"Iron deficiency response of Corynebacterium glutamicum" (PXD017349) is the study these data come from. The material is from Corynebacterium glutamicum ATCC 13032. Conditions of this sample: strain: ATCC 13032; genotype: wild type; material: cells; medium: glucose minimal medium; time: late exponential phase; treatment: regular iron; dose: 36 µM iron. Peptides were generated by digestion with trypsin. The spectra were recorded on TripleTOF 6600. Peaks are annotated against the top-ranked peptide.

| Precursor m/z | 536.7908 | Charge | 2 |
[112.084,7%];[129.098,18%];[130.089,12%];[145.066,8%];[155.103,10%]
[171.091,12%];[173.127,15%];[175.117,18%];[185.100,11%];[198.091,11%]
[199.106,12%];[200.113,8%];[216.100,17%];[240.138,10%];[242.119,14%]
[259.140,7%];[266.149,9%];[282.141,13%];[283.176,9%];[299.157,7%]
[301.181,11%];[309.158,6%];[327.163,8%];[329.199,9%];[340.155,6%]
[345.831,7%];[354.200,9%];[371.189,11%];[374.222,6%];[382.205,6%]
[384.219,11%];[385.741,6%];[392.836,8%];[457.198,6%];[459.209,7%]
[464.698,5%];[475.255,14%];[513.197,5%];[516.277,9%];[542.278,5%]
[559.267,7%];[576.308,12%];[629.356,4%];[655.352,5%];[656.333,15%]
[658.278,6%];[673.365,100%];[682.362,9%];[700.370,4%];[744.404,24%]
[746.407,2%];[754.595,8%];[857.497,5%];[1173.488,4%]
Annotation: y1 at 175.117 | b3-H2O at 198.091 | b3 at 216.100 | y3 at 374.222 | b5-H2O at 382.205 | y4 at 475.255 | y5 at 576.308 | y6-H2O at 655.352 | y6-NH3 at 656.333 | y6 at 673.365 | y7 at 744.404 | y8 at 857.497
Assignment: AGSLAPTTAQR (near certain, 99%)
PTMs: none
Monoisotopic mass: 1071.5673 Da
Error: -0.2 ppm
Explained intensity: 40%